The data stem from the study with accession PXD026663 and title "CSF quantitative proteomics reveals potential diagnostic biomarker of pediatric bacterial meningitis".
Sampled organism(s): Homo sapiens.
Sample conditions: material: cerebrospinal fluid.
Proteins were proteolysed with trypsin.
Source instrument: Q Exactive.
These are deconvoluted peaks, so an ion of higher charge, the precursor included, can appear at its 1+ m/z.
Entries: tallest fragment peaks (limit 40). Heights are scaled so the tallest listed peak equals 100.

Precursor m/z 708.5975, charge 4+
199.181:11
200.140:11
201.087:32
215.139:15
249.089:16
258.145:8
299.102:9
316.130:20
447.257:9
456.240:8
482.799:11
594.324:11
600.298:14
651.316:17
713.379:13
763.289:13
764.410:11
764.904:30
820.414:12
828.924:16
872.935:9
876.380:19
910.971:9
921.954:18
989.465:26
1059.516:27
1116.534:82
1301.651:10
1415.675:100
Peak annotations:
ion	m/z
y4	447.26
y5	594.32
y9	1059.52
y11++	651.32
y13++	764.41
y14++	828.92
y15++	921.95
b7	763.29
b8	876.38
b9	989.47
y6-H2O	713.38
y14-NH3++	820.41
a2	249.09
Proposed sequence: [Acetyl]-SM[Oxidation]GGKEDLIWELLNQAQEHFGKDK
How sure: unlikely, 35%